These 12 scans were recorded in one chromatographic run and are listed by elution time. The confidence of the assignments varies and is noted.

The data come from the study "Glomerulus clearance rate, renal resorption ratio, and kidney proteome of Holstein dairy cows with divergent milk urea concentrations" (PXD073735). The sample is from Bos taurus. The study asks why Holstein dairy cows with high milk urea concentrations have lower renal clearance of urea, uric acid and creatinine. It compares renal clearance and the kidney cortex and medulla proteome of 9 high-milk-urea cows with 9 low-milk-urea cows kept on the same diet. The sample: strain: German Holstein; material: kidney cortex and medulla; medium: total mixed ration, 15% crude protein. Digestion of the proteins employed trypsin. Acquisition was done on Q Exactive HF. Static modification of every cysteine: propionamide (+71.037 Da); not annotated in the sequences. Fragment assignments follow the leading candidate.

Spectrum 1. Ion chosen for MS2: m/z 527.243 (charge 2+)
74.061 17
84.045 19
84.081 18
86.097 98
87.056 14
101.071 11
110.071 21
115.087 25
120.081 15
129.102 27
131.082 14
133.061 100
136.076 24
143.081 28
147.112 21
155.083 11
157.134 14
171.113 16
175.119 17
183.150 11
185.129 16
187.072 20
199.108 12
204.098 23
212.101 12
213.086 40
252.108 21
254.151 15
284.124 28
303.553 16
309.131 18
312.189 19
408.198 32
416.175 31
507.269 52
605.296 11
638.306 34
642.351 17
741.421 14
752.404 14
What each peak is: {"y1": 133.061, "y2": 204.098, "y4": 416.175, "b2": 252.108, "b3": 309.131, "b4": 408.198, "b5": 507.269, "b6": 638.306, "y2-17": 187.072, "a1": 87.056, "internal PDA": 284.124, "immonium H": 110.071}
Peptide: NHGVVMPDAN
Reliability: 0.99
Not ruled out: none close
Explained intensity: 41%

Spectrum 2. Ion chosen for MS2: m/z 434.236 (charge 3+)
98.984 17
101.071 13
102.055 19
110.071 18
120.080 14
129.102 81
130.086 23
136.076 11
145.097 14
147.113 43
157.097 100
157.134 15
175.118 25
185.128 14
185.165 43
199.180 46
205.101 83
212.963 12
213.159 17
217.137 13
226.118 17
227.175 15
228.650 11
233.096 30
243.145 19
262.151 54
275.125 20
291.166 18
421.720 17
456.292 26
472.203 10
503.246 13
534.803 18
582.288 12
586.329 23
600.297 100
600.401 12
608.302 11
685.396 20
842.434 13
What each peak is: {"y1": 147.113, "y3": 291.166, "y5": 503.246, "y6": 600.297, "y8": 842.434, "y8(2+)": 421.720, "y10(2+)": 534.803, "b2": 233.096, "y1-18": 129.102, "y1-17": 130.086, "y6-18": 582.288, "a2": 205.101}
Peptide: TMLINKPPDSGK
Reliability: 0.99
Not ruled out: none close
Explained intensity: 42%

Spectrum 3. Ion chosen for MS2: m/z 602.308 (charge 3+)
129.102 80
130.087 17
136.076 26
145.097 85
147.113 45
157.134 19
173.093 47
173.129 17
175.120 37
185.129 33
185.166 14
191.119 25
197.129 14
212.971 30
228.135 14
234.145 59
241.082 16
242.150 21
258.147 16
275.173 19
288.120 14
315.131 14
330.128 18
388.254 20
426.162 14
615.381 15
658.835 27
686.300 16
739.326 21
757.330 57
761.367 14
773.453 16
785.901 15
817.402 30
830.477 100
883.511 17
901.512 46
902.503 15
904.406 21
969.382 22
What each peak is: {"y1": 147.113, "y2": 275.173, "y3": 388.254, "y5": 615.381, "y7": 773.453, "y8": 830.477, "y9": 901.512, "b2": 185.129, "b7": 686.300, "b8": 757.330, "b9": 904.406, "y1-18": 129.102, "y1-17": 130.087, "y2-17": 258.147, "b8-18": 739.326, "a2": 157.134, "internal NL": 228.135, "internal IQ": 242.150, "internal N[Deamidated]GAA": 315.131, "internal AEE": 330.128}
Peptide: IAEEN[Deamidated]GAAFAGGTNLIQK
Reliability: 0.90
Not ruled out: none close
Explained intensity: 53%

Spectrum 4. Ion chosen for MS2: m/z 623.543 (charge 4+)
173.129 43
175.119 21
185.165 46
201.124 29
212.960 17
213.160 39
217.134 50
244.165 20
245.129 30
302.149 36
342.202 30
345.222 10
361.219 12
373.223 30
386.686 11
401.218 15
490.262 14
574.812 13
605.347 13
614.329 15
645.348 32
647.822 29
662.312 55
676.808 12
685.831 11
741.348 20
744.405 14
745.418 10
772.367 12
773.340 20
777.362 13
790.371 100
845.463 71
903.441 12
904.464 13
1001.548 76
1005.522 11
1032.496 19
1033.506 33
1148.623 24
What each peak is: {"y1": 175.119, "y3": 361.219, "y4": 490.262, "y6": 662.312, "y7": 790.371, "b2": 201.124, "b8": 903.441, "b13(2+)": 741.348, "y7-18": 772.367, "y7-17": 773.340, "y7-18(2+)": 386.686, "a2": 173.129}
Peptide: SLFPSHPHSAYEQAFQGDESVR as its M+2 isotope
Reliability: 0.90
Not ruled out: none close
Explained intensity: 32%

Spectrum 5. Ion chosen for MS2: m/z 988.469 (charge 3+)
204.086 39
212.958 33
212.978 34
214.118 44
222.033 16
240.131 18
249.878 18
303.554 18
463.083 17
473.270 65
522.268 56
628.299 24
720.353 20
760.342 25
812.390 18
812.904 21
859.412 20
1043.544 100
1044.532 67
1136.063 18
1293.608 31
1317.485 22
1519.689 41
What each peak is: {"y4": 473.270, "y9(2+)": 522.268, "y22(2+)": 1293.608, "b3": 214.118, "y13-17(2+)": 720.353}
Peptide: GGVYADMWQLQQ[Deamidated]QGQEVPEDTKPQTK as its M+1 isotope
Reliability: 0.10
Not ruled out: GGVYADMWQ[Deamidated]LQQQGQEVPEDTKPQTK as its M+1 isotope (0.10); GGVYADMWQLQ[Deamidated]QQGQEVPEDTKPQTK as its M+1 isotope (0.10); GGVYADMWQLQQQ[Deamidated]GQEVPEDTKPQTK as its M+1 isotope (0.10)

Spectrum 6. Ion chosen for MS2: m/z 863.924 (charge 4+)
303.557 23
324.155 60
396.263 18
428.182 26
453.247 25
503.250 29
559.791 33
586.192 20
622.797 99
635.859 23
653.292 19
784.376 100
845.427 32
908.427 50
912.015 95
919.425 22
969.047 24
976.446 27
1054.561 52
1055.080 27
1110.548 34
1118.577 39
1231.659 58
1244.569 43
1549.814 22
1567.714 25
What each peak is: {"y11(2+)": 622.797, "y14(2+)": 784.376, "b9": 908.427, "b10(2+)": 503.250, "b11": 1118.577, "b11(2+)": 559.791, "b12": 1231.659, "internal PPE": 324.155, "internal PDNTPQ": 653.292}
Peptide: GASHHVTFAPLLPDNTPQPPEPPMQESQSNVK as its M+2 isotope
Reliability: 0.45
Not ruled out: GASHHVTFAPLLPDN[Deamidated]TPQPPEPPMQESQSNVK as its M+1 isotope (0.10)

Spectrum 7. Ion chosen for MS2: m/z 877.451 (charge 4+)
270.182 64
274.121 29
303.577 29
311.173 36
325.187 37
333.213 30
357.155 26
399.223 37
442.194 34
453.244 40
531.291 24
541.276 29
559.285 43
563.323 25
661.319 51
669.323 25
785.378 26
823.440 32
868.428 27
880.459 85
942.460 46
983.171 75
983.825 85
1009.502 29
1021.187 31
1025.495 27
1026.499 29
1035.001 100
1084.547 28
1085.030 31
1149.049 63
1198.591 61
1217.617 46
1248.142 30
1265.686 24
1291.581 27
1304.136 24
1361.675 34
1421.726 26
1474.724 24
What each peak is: {"y12": 1265.686, "y18(2+)": 942.460, "y20(2+)": 1035.001, "y21(2+)": 1084.547, "y22(2+)": 1149.049, "y23(2+)": 1198.591, "y24(2+)": 1248.142, "y26(2+)": 1361.675, "y28(3+)": 983.171, "b2": 274.121, "b5": 559.285, "y20-17(2+)": 1026.499, "b3-18": 357.155, "b5-18": 541.276, "a5": 531.291, "internal PQV": 325.187, "internal PQVQ": 453.244}
Peptide: WSTALPQVQVVEVGQEGGPYDKDNALIQHAGAK as its M+1 isotope
Reliability: 0.70
Not ruled out: WSTALPQ[Deamidated]VQVVEVGQEGGPYDKDNALIQHAGAK (0.20)

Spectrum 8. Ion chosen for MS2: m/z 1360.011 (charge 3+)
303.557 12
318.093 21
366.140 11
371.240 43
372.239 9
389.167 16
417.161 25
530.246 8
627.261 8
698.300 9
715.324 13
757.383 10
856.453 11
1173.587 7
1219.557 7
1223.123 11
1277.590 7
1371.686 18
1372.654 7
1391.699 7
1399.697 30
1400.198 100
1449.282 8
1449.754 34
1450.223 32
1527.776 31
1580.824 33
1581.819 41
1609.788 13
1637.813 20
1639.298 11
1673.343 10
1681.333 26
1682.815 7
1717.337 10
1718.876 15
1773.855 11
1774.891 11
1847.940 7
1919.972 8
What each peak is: {"y3": 371.240, "y7": 757.383, "y8": 856.453, "y16": 1580.824, "y23(2+)": 1173.587, "y24(2+)": 1223.123, "y27(2+)": 1371.686, "y28(2+)": 1400.198, "y30(2+)": 1527.776, "y32(2+)": 1637.813, "y33(2+)": 1681.333, "y35(2+)": 1773.855, "b3": 318.093, "b4": 417.161, "b5": 530.246, "b7": 715.324, "y28-17(2+)": 1391.699, "b6-17": 627.261, "b7-17": 698.300, "a4": 389.167, "y16 iso1": 1581.819}
Peptide: SDDVINASGYRVGPAEVEN[Deamidated]ALAEHPAVAESAVVSSPDPVR as its M+2 isotope
Reliability: 0.90
Not ruled out: none close
Explained intensity: 65%

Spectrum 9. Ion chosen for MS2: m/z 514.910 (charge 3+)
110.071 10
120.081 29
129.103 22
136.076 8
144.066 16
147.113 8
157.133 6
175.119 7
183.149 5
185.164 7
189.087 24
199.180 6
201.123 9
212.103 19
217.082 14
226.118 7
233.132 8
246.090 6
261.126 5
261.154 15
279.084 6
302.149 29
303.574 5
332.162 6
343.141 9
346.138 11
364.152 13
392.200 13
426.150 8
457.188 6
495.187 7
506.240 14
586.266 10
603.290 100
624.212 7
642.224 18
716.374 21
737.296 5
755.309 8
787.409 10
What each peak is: {"y1": 147.113, "y2": 261.154, "y3": 392.200, "y4": 506.240, "y5": 603.290, "y5(2+)": 302.149, "y6": 716.374, "y7": 787.409, "b2": 217.082, "b3": 364.152, "b4": 495.187, "b5": 642.224, "b6": 755.309, "y1-18": 129.103, "y5-17": 586.266, "b3-18": 346.138, "b5-18": 624.212, "b6-18": 737.296, "a2": 189.087, "internal PN": 212.103, "internal M[Oxidation]I-28": 233.132, "internal NM": 246.090, "internal M[Oxidation]I": 261.126, "internal MM[Oxidation]": 279.084, "internal M[Oxidation]IA": 332.162, "internal PNM": 343.141, "internal FMM[Oxidation]": 426.150, "internal PNMN": 457.188, "immonium F": 120.081}
Peptide: DTFMM[Oxidation]IALPNMNK as its M+1 isotope
Reliability: 0.85
Not ruled out: DTFM[Oxidation]MIALPNMNK as its M+1 isotope (0.15)
Explained intensity: 84%

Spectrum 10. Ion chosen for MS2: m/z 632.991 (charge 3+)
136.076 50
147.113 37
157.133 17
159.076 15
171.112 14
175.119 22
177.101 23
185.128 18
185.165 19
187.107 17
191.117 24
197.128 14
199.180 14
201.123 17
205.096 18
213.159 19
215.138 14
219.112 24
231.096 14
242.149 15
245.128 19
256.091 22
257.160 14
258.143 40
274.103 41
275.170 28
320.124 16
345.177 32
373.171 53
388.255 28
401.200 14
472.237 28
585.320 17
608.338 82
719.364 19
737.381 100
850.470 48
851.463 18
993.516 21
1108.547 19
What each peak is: {"y1": 147.113, "y2": 275.170, "y3": 388.255, "y5": 608.338, "y6": 737.381, "y7": 850.470, "y8": 993.516, "y9": 1108.547, "b2": 159.076, "b3": 274.103, "b4": 373.171, "b5": 472.237, "b6": 585.320, "y2-18": 257.160, "y2-17": 258.143, "y6-18": 719.364, "b3-18": 256.091, "a4": 345.177, "internal LG": 171.112, "internal GF-28": 177.101, "internal VL-28": 185.165, "internal GF": 205.096, "internal VL": 213.159, "internal LQ": 242.149, "internal GFD": 320.124, "internal SDVV": 401.200, "immonium Y": 136.076}
Peptide: ASDVVLGFDE[Methyl]LEGYLQK
Reliability: 0.85
Not ruled out: none close
Explained intensity: 78%

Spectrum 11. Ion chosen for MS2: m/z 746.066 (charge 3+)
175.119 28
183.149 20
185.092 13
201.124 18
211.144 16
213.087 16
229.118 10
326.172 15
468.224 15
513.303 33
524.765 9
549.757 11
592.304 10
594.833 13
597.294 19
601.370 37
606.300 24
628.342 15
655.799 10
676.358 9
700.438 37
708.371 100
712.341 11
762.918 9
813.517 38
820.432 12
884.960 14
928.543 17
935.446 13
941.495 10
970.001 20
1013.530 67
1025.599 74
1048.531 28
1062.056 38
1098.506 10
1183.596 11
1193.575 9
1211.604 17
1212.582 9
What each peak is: {"y1": 175.119, "y5": 601.370, "y6": 700.438, "y7": 813.517, "y8": 928.543, "y9": 1025.599, "y9(2+)": 513.303, "y10(2+)": 594.833, "y14(2+)": 820.432, "y15(2+)": 884.960, "y16(2+)": 941.495, "y17(2+)": 970.001, "y18(2+)": 1013.530, "y19(2+)": 1062.056, "y19(3+)": 708.371, "b2": 211.144, "b10": 1048.531, "b10(2+)": 524.765, "b11": 1211.604, "b11(2+)": 606.300, "b13(2+)": 712.341, "b11-18": 1193.575, "b11-18(2+)": 597.294, "a2": 183.149, "a11": 1183.596, "internal PS": 185.092, "internal DL-28": 201.124, "internal PD": 213.087, "internal DL": 229.118, "internal PDL": 326.172}
Peptide: LPSGLEDVSKYPDLVAELLR with a sodium ion in place of a proton (+21.982 Da) (unlocalised)
Reliability: 0.90
Not ruled out: none close

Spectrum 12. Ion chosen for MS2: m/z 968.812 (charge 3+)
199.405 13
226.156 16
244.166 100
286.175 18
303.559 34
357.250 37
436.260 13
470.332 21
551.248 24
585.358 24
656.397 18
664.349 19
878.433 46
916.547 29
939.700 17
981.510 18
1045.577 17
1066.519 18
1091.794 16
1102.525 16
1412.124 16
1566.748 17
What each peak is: {"y2": 244.166, "y3": 357.250, "y4": 470.332, "y5": 585.358, "y6": 656.397, "y8": 916.547, "b3": 286.175, "y2-18": 226.156}
Peptide: ALTYSDLSNTAEESETFQFLADILPK as its M+1 isotope
Reliability: 0.80
Not ruled out: ALTYSDLSNTAEESETFQ[Deamidated]FLADILPK (0.05)